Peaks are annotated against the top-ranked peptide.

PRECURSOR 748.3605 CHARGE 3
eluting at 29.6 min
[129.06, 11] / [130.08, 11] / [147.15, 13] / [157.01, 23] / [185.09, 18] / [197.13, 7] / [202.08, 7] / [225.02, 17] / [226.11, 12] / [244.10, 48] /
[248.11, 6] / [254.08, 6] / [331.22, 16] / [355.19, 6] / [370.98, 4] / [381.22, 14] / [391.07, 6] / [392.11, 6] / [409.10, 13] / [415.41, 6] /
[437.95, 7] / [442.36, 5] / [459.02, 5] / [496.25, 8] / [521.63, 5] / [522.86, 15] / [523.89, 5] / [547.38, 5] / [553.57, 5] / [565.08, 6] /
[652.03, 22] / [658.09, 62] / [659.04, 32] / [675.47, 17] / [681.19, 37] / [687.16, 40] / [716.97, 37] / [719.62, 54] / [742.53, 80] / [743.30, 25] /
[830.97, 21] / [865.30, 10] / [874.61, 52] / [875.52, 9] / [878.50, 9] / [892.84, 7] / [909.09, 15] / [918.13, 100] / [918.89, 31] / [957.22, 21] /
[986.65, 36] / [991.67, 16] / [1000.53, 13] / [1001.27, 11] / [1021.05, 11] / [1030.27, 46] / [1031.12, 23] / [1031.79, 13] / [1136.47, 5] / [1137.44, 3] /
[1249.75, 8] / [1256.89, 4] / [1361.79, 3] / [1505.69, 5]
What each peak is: y17²⁺ (918.13), prec-H2O³⁺ (742.53), y18³⁺ (658.09), y20³⁺ (719.62), y16²⁺ (874.61), y2 (244.10), y19²⁺ (1030.27), y19³⁺ (687.16), y13²⁺ (681.19), y18²⁺ (986.65), a2 (157.01), y15²⁺ (830.97), b18²⁺ (957.22), b2 (185.09), y3 (331.22), b19-H2O²⁺ (991.67), y17-H2O²⁺ (909.09), y10²⁺ (522.86), a4 (381.22), b4 (409.10), b19²⁺ (1000.53), y1 (147.15), y1-H2O (129.06), y19-H2O²⁺ (1021.05), b5 (496.25), b17²⁺ (892.84), b6-H2O (565.08), b3-H2O (254.08), b4-H2O (391.07), y13 (1361.79)
Peptide: SPSHSSWLSTEGGRDSIQSPK, 0.99
Formula: C94H147N29O35
Precursor mass error: -0.8 ppm
Share of listed intensity explained: 68%
Protein's organism: Mus musculus
Precursor neutral mass: 2242.060 Da

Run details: The sample analysed here came from Mus musculus. The sample: strain: Swiss; material: brain synaptic membrane fraction; time: postnatal day 15. Protease: trypsin. The instrument in this experiment was Orbitrap Fusion; ions were fragmented by HCD. Low-resolution MS/MS; allow 0.5 m/z on fragment masses.